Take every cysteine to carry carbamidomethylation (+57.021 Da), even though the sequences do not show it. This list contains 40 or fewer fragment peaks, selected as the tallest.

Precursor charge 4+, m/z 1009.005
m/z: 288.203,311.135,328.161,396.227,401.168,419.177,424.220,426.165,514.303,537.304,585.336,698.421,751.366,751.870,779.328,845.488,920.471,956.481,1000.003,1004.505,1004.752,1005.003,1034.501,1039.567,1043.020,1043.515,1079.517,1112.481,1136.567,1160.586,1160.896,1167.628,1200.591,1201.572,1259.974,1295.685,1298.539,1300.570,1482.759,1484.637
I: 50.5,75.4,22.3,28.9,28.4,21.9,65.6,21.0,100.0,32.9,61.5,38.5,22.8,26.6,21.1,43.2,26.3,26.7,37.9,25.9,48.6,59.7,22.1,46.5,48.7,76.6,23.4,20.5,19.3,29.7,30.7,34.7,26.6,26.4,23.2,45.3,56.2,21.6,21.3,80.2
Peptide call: QQALIAEIANHDSQIESVSSAANDMIQQGHFLAPEIR with an M+1 precursor, 0.70; alternatively QQALIAEIANHDSQIESVSSAAN(+0.98)DMIQQGHFLAPEIR, 0.10; alternatively QQALIAEIAN(+0.98)HDSQIESVSSAANDMIQQGHFLAPEIR, 0.05; alternatively something unlisted, 0.15
Precursor neutral mass: 4031.991 Da (M+1 peak)
Fragment matches for the first candidate: {"y4": 514.303, "y19(2+) M+1": 1043.515, "b3-NH3": 311.135, "b4-NH3": 424.220, "y5": 585.336, "precursor-NH3(4+) M+2": 1005.003, "y2": 288.203, "y19(2+)": 1043.020, "precursor-NH3(4+) M+1": 1004.752, "y9": 1039.567, "y11": 1295.685, "y7": 845.488, "y6": 698.421, "y10": 1167.628, "b5-NH3": 537.304, "b14-NH3(2+)": 751.870, "y22(2+)": 1200.591, "y16(2+)": 920.471, "precursor-NH3(4+)": 1004.505, "b14-H2O(2+)": 751.366, "b3": 328.161, "y19-NH3(2+)": 1034.501, "y31(3+)": 1136.567}

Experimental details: Digest: trypsin. Fragmentation was done with HCD.